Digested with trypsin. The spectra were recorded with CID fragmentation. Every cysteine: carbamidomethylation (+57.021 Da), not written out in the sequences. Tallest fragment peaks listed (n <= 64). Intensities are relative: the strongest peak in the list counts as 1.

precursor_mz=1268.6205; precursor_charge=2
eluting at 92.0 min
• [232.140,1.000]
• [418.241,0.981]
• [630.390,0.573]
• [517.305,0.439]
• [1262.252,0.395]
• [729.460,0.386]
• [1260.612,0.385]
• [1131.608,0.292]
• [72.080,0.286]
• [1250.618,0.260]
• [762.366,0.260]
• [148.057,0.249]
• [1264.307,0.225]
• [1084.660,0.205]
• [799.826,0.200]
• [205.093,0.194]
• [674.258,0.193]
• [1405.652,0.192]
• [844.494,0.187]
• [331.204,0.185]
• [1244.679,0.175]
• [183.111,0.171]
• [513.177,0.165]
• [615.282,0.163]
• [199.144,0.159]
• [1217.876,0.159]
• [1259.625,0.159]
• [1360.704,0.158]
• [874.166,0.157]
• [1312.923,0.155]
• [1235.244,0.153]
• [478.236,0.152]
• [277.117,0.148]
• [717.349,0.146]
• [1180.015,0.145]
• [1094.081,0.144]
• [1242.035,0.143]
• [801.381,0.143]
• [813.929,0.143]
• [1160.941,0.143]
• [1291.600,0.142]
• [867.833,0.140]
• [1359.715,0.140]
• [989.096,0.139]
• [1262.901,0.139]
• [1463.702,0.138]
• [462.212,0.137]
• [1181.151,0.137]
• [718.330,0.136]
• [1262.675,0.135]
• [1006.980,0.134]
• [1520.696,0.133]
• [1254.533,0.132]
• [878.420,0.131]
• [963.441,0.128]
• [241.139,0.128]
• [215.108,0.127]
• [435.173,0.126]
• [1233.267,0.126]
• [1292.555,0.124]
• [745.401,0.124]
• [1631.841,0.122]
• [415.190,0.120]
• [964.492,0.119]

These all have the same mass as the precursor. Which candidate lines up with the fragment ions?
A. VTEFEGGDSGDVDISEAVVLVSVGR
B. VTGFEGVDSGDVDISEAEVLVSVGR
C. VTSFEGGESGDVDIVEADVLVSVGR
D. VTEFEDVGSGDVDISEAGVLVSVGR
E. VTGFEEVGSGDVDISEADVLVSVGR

Candidate E: VTGFEEVGSGDVDISEADVLVSVGR. The b and y ions that match come to 6 for A, 6 for B, 7 for C, 6 for D and 14 for E.

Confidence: near certain, 99%
Marked peaks: y2 (232.140); y3 (331.204); y4 (418.241); y5 (517.305); y6 (630.390); y7 (729.460); y8 (844.494); y11 (1131.608); y12 (1244.679); y13 (1359.715); b7 (762.366); b10 (963.441); b13 (1292.555); b14 (1405.652); b2-H2O (183.111); b8-H2O (801.381); prec-H2O++ (1259.625); int. FE (277.117); imm(V) (72.080)